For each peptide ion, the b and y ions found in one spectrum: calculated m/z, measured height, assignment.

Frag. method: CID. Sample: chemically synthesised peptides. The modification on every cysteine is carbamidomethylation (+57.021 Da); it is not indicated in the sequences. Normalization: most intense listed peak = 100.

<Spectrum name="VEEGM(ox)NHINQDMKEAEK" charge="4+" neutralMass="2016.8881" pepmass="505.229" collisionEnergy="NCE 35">
<mass_to_charge>597.266 640.281 554.252 368.189 229.118 642.270 489.732 476.235 486.233 830.875 707.790 624.601 604.330 603.295 358.161 347.193 202.115 813.320 535.245 546.753 671.825 448.219 926.404 425.702 735.371 302.669 463.705 676.261 728.846 802.364 1168.505 276.155 836.359 557.908 147.113 850.398 245.795 1040.447 402.533 771.837 520.727 978.456 284.137 514.894</mass_to_charge>
<I>100.00 29.86 13.60 12.42 10.52 7.14 2.44 2.27 1.79 1.60 1.44 1.30 0.97 0.94 0.94 0.87 0.71 0.57 0.54 0.54 0.52 0.50 0.48 0.48 0.36 0.34 0.31 0.24 0.23 0.19 0.16 0.15 0.15 0.15 0.15 0.12 0.10 0.10 0.08 0.06 0.05 0.04 0.02 0.01</I>
<label>"y15^3" "y16^3" "y14^3" "y6^2" "b2" "b11^2" "y8^2" "y4" "y12^3" "y14^2" "b12^2" "b16^3" "y5" "y10^2" "b3" "y3" "y5^3" "b7" "y13^3" "y9^2" "y11^2" "y11^3" "b8" "y7^2" "y6" "y5^2" "b8^2" "b6" "y12^2" "y13^2" "b10" "y2" "b14^2" "b14^3" "y1" "y7" "y6^3" "b9" "y10^3" "b13^2" "b9^2" "y8" "y7^3" "b13^3"</label>
</Spectrum>

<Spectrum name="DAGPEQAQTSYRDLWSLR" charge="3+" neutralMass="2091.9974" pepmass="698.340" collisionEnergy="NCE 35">
<mass_to_charge>953.974 748.386 925.463 812.416 712.868 648.838 598.247 598.315 876.937 561.314 470.188 669.284 554.799 859.892 375.235 244.093 766.852 789.425 674.398 652.797 945.526 797.342 898.390 710.310 473.267 281.161 985.422 395.216 989.492 337.703 341.146 288.203 1195.622 1108.590 1495.765 1419.614 1532.698</mass_to_charge>
<I>100.00 76.38 68.47 58.22 41.26 28.16 17.84 17.84 17.30 12.02 10.26 8.91 6.67 6.25 6.05 5.57 5.57 5.13 4.74 4.00 3.47 3.27 2.30 2.28 2.13 1.99 1.45 1.32 1.13 1.04 1.00 0.56 0.42 0.26 0.14 0.10 0.09</I>
<label>"y16^2" "y12^2" "y15^2" "y13^2" "y11^2" "y10^2" "b6" "y9^2" "y14^2" "y4" "b5" "b7" "y8^2" "b15^2" "y3" "b3" "b14^2" "y6" "y5" "b12^2" "y7" "b8" "b9" "b13^2" "y7^2" "y4^2" "b10" "y6^2" "y17^2" "y5^2" "b4" "y2" "y9" "y8" "y12" "b13" "b14"</label>
</Spectrum>

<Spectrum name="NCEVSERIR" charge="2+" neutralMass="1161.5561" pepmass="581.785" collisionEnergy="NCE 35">
<mass_to_charge>573.347 444.304 444.749 380.227 404.123 524.764 988.452 275.081 875.368 288.203 503.192 660.379 759.447 175.119 438.187 888.490 494.729 719.266 590.224 330.693 1048.520 287.177</mass_to_charge>
<I>100.00 15.59 15.59 11.64 8.55 8.20 7.33 7.00 5.93 4.65 4.10 4.09 3.71 3.38 2.71 2.04 1.60 1.11 0.65 0.63 0.33 0.33</I>
<label>"y4" "y3" "y7^2" "y6^2" "b3" "y8^2" "b8" "b2" "b7" "y2" "b4" "y5" "y6" "y1" "b7^2" "y7" "b8^2" "b6" "b5" "y5^2" "y8" "y4^2"</label>
</Spectrum>

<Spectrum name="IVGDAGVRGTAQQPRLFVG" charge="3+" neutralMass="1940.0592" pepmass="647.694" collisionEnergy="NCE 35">
<mass_to_charge>864.961 883.987 778.936 743.418 914.495 688.414 627.333 213.160 933.521 836.450 665.373 810.452 563.304 714.907 816.473 753.910 456.245 385.208 612.335 463.756 944.531 499.275 508.288 997.543 825.458 768.436 513.267 472.769 344.711 1015.568 926.505 270.181 1125.601 587.322 435.260 675.860 408.740 1173.637 413.233 1253.660 322.176 1116.616 296.184 1329.739</mass_to_charge>
<I>100.00 18.97 8.70 8.64 7.89 4.95 3.75 3.55 2.92 2.43 2.10 1.92 1.73 1.63 1.47 1.18 1.15 1.10 0.95 0.85 0.82 0.66 0.55 0.54 0.48 0.43 0.42 0.37 0.37 0.35 0.34 0.34 0.32 0.25 0.22 0.16 0.15 0.14 0.14 0.13 0.10 0.03 0.03 0.01</I>
<label>"y17^2" "b17^2" "y15^2" "y14^2" "y18^2" "y6" "b13^2" "b2" "b18^2" "y16^2" "y12^2" "b16^2" "b12^2" "y13^2" "y7" "b15^2" "b5" "b4" "b7" "b10^2" "y8" "b11^2" "y9^2" "b11" "b9" "b8" "b6" "y8^2" "y6^2" "y9" "b10" "b3" "b12" "y11^2" "y4" "b14^2" "y7^2" "y11" "b9^2" "b13" "y3" "y10" "y5^2" "y12"</label>
</Spectrum>

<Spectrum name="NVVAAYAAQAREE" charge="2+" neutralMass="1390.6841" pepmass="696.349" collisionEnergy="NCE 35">
<mass_to_charge>1115.596 622.823 504.241 959.495 433.204 632.300 760.399 888.457 558.301 703.337 774.374 937.437 618.325 1079.512 277.103 1008.474 384.224 455.261 313.187 1244.638 639.328 689.362 540.259 214.119 1178.580 469.222 387.691 352.172</mass_to_charge>
<I>100.00 89.40 69.19 61.91 57.42 56.01 53.76 51.42 49.41 38.45 36.50 30.03 27.54 21.64 19.34 18.96 13.79 13.57 12.55 10.91 8.23 5.86 4.32 4.08 3.77 1.75 1.61 0.57</I>
<label>"b11" "b12^2" "y4" "b10" "y3" "y5" "b8" "b9" "b11^2" "y6" "y7" "y8" "b6" "y10" "y2" "y9" "b4" "b5" "b3" "b12" "y12^2" "b7" "y10^2" "b2" "y11" "y8^2" "y7^2" "y6^2"</label>
</Spectrum>

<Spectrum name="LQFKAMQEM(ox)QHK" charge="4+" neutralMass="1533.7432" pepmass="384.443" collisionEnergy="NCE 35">
<mass_to_charge>431.874 509.726 474.207 474.560 463.553 242.150 573.773 340.153 280.136 408.687 147.113 360.199 559.266 284.172 344.658 259.160 688.308 488.750 412.230 647.308 517.313 294.679 389.218 711.337 588.350 316.474 424.228 230.108 562.267 187.093 719.391 626.297 138.082 847.449 976.492 816.367 694.826 142.589 1123.527</mass_to_charge>
<I>100.00 12.16 10.28 10.28 8.97 8.18 2.38 2.27 1.66 1.65 1.23 0.99 0.96 0.85 0.80 0.78 0.72 0.72 0.71 0.63 0.45 0.42 0.39 0.38 0.34 0.33 0.31 0.21 0.21 0.18 0.10 0.09 0.06 0.06 0.05 0.05 0.04 0.03 0.02</I>
<label>"y10^3" "y8^2" "y7^2" "y11^3" "b11^3" "b2" "y9^2" "y8^3" "y4^2" "y6^2" "y1" "b6^2" "y4" "y2" "y5^2" "b4^2" "y5" "b8^2" "y3" "y10^2" "b4" "b5^2" "b3" "y11^2" "b5" "y7^3" "b7^2" "y5^3" "b9^2" "y4^3" "b6" "b10^2" "y3^3" "b7" "b8" "y6" "b11^2" "y2^2" "b9"</label>
</Spectrum>

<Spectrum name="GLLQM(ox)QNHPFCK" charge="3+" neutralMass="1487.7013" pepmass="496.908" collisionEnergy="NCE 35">
<mass_to_charge>659.805 603.263 539.234 284.197 171.113 465.716 401.687 469.729 412.255 551.265 344.665 559.291 671.805 276.136 687.349 688.324 454.212 801.392 802.366 307.143 147.113 518.256 938.451 591.790 716.347 1077.460 154.075</mass_to_charge>
<I>100.00 59.24 28.31 6.43 5.80 4.32 3.05 2.58 2.47 2.18 1.27 1.11 1.01 0.70 0.57 0.54 0.51 0.32 0.20 0.17 0.12 0.11 0.08 0.08 0.05 0.03 0.03</I>
<label>"y10^2" "y9^2" "y8^2" "b3" "b2" "y7^2" "y6^2" "b8^2" "b4" "y4" "y5^2" "b5" "b11^2" "y4^2" "b6" "y5" "y3" "b7" "y6" "y2" "y1" "b9^2" "b8" "b10^2" "y11^2" "y8" "y2^2"</label>
</Spectrum>

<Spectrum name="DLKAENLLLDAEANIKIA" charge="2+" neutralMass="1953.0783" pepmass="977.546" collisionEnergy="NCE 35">
<mass_to_charge>933.023 920.033 1125.615 829.478 944.505 1057.589 1170.673 812.433 1010.588 897.504 1623.859 863.491 1397.800 1325.695 629.398 784.420 876.481 1597.880 1396.732 331.234 1196.652 1283.757 758.441 1510.775 557.293 1526.842 428.250 699.404 558.361 671.336 755.891 444.318 663.351 799.443 357.213 642.382 563.311 529.298 1751.954 1725.974</mass_to_charge>
<I>100.00 56.15 34.45 33.94 33.13 31.47 28.59 27.66 25.20 23.95 23.08 21.36 20.42 20.25 17.99 16.10 14.71 13.33 12.08 11.86 11.07 10.62 9.85 9.34 9.22 8.59 8.29 7.31 7.17 5.55 4.92 3.71 3.20 2.14 1.81 1.72 1.56 1.11 1.02 0.43</I>
<label>"b17^2" "y17^2" "b10" "y8" "y9" "y10" "y11" "b15^2" "b9" "b8" "b15" "y16^2" "y13" "b12" "y6" "b7" "b16^2" "y15" "b13" "y3" "b11" "y12" "y7" "b14" "b5" "y14" "b4" "y13^2" "y5" "b6" "b14^2" "y4" "b12^2" "y15^2" "b3" "y12^2" "b10^2" "y10^2" "b16" "y16"</label>
</Spectrum>

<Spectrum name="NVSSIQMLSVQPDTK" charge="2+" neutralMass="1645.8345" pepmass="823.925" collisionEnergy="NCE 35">
<mass_to_charge>460.240 1187.609 774.399 588.299 873.450 1059.550 1146.582 887.483 760.366 687.367 1433.730 1018.524 717.369 960.482 248.160 766.903 1500.736 629.325 1346.698 1399.689 1259.666 630.337 501.267 363.187 444.245 388.183 301.151</mass_to_charge>
<I>100.00 77.25 66.65 58.35 34.08 28.17 25.15 24.07 22.67 16.36 16.03 15.53 11.05 10.44 7.84 7.40 6.90 6.79 5.59 4.85 3.26 3.03 2.63 2.55 1.42 1.30 0.55</I>
<label>"y4" "b11" "y7" "y5" "b8" "b10" "y10" "y8" "b7" "y6" "y13" "y9" "y13^2" "b9" "y2" "y14^2" "b14" "b6" "y12" "b13" "y11" "y11^2" "b5" "y3" "y8^2" "b4" "b3"</label>
</Spectrum>

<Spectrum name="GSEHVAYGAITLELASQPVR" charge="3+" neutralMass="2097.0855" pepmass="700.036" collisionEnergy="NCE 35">
<mass_to_charge>864.434 371.240 756.888 586.331 677.888 800.404 664.828 499.299 657.368 770.452 721.370 744.331 899.495 801.353 600.306 985.474 543.764 872.390 581.268 912.960 913.002 649.377 557.317 1086.521 759.420 510.231 274.103 274.187 493.241 844.473 1328.648 794.938 1012.579 1199.605 977.523 411.162 1113.626 450.251 1226.710 401.180 385.730 1441.732 250.153 329.188 1354.769 1599.801 291.138 206.085</mass_to_charge>
<I>100.00 55.91 40.89 37.87 36.52 35.60 28.10 25.24 24.76 12.56 10.93 10.38 8.90 8.39 7.34 4.91 4.70 3.88 3.52 3.43 3.43 3.34 2.73 2.50 2.33 2.33 1.70 1.70 1.69 1.57 1.57 1.55 1.35 1.17 1.08 1.04 0.92 0.88 0.75 0.58 0.55 0.29 0.28 0.22 0.12 0.10 0.05 0.04</I>
<label>"b17^2" "y3" "b15^2" "y5" "y13^2" "b16^2" "b13^2" "y4" "y6" "y7" "b14^2" "b7" "y8" "b8" "b12^2" "b10" "b11^2" "b9" "b6" "b18^2" "y17^2" "y12^2" "y10^2" "b11" "y14^2" "b5" "b3" "y2" "b10^2" "y16^2" "b13" "y15^2" "y9" "b12" "y18^2" "b4" "y10" "y8^2" "y11" "b8^2" "y7^2" "b14" "y4^2" "y6^2" "y13" "b16" "b6^2" "b4^2"</label>
</Spectrum>

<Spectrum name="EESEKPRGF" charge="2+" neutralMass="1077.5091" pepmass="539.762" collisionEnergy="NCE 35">
<mass_to_charge>476.262 410.719 604.357 457.222 475.167 475.241 820.431 733.399 302.682 428.712 259.092 379.209 223.108 367.203 603.262 346.124 166.086 913.437 700.315 856.416 949.474 302.135</mass_to_charge>
<I>100.00 66.02 32.54 22.81 20.37 20.37 20.19 8.76 6.92 4.47 3.52 2.97 1.85 1.13 1.10 1.07 0.44 0.43 0.27 0.24 0.22 0.02</I>
<label>"y4" "y7^2" "y5" "b8^2" "b4" "y8^2" "y7" "y6" "y5^2" "b7^2" "b2" "y3" "y2" "y6^2" "b5" "b3" "y1" "b8" "b6" "b7" "y8" "b5^2"</label>
</Spectrum>